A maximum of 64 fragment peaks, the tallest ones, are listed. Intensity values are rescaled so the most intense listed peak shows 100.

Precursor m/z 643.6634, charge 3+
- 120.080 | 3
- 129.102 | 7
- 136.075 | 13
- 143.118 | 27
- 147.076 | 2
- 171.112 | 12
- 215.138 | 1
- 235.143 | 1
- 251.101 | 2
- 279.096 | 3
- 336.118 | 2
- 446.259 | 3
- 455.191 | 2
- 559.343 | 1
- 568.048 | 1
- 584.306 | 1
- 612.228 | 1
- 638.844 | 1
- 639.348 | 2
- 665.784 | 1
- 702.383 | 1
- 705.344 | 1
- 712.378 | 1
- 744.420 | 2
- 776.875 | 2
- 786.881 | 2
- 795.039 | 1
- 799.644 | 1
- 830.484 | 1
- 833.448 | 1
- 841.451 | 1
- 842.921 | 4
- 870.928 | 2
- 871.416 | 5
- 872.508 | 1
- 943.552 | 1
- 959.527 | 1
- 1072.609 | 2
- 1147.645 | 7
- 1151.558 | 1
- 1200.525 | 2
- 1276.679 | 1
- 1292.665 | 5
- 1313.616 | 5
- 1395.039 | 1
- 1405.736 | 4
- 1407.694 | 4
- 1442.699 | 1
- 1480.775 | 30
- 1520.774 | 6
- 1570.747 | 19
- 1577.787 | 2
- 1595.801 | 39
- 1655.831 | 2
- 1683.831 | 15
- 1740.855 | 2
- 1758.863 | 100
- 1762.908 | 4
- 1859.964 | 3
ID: AVYDGFEGFAKGQIKEIG
Estimated confidence: 0.99
Formula: C89H133N21O27 | Error: +0.2 ppm | Matched intensity: 72% | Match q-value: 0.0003 | From protein: ATP-dependent 6-phosphofructokinase (PFKP, E1BCW3) | Species: Bos taurus | Stretches of unproven order: A1-V2, G8-F9, G12-Q13, K15-E16, I17-G18
What each peak is:
ion	m/z
F immonium	120.08
Y immonium	136.08
a2	143.12
b2	171.11
int(YD-CO)	251.10
int(YD)	279.10
int(YDG)	336.12
y4	446.26
y5	559.34
y12++	638.84
y13++	712.38
y7	744.42
b16++	870.93
y16-NH3++	871.42
y8	872.51
y9	943.55
y10-H2O	1072.61
y11	1147.65
y12	1276.68
y13-H2O	1405.74
y14	1480.78
y15-H2O	1577.79
y15	1595.80
b16	1740.86
y16	1758.86

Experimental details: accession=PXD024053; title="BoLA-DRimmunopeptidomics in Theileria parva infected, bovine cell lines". Sample: Bos taurus. No protease was added before measurement.